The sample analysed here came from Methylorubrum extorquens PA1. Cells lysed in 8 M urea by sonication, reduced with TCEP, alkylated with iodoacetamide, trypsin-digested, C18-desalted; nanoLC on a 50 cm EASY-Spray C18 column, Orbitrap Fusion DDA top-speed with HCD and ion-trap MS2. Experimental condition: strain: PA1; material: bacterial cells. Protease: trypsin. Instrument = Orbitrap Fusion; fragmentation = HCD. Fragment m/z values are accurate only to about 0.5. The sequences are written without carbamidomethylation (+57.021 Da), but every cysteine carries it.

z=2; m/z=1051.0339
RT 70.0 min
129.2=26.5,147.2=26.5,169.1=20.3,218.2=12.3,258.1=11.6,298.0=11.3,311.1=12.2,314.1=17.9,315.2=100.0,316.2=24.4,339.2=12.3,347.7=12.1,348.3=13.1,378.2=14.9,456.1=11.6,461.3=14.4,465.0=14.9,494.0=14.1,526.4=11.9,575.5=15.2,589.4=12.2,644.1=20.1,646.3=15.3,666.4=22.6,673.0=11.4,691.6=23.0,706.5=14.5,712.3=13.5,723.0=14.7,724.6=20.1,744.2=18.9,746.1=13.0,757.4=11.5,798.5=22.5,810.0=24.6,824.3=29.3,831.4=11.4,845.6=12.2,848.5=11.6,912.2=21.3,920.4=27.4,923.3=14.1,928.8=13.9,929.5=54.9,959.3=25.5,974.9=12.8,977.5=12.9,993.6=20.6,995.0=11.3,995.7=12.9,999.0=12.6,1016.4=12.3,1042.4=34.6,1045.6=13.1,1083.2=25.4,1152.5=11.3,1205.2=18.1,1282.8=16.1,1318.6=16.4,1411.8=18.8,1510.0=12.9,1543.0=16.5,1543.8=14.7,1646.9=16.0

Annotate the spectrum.
- 147.2: y1 +K
- 218.2: y2 +A
- 315.2: y3 +P
- 712.3: y7
- 1282.8: y11
- 1510.0: y13 +VQ
- 1646.9: y14 +H
- 691.6: b6
- 129.2: y1-H2O
- 314.1: a3
- 824.3: y14^2 or y8-NH3
- 1042.4: p-H2O^2

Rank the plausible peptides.
  LMPLHVQMFYESNPVPAK, 99%

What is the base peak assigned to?
The signal at m/z 315.2 is annotated y3: the last 3 residues (PAK), charge 1+.

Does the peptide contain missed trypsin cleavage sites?
Zero.

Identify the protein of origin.
4-hydroxy-tetrahydrodipicolinate synthase (dapA, A0AAX3WB87), residues 241 to 258.